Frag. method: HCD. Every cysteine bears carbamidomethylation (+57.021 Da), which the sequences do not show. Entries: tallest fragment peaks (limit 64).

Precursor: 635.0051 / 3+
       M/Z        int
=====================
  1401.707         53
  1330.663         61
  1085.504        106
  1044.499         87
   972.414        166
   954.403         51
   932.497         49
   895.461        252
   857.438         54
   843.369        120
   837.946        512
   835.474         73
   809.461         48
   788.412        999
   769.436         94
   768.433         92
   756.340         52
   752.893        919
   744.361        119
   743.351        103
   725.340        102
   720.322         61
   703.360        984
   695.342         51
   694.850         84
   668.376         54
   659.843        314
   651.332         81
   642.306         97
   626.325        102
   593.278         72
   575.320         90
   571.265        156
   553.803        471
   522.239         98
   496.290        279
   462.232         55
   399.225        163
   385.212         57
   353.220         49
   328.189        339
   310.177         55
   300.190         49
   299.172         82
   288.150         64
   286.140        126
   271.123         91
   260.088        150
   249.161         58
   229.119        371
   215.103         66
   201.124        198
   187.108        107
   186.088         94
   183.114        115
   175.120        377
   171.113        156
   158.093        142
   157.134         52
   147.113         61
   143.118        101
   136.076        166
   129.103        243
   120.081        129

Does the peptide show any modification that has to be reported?
No.

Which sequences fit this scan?
1. LDVAVSPDDRFILTADR, 99%

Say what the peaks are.
175.120: y1, 462.232: y4, 575.320: y5, 835.474: y7, 496.290: y8 2+, 553.803: y9 2+, 659.843: y11 2+, 703.360: y12 2+, 752.893: y13 2+, 788.412: y14 2+, 837.946: y15 2+, 895.461: y16 2+, 229.119: b2, 328.189: b3, 399.225: b4, 158.093: y1-NH3, 651.332: y11-NH3 2+, 694.850: y12-NH3 2+, 310.177: b3-H2O, 201.124: a2, 300.190: a3, 143.118: int VA-CO, 171.113: int VA, 187.108: int VS, 215.103: int DV, 286.140: int DVA, 385.212: int DVAV, 120.081: imm F

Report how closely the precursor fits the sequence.
Against the calculated m/z of 635.0022, the error is +4.6 ppm.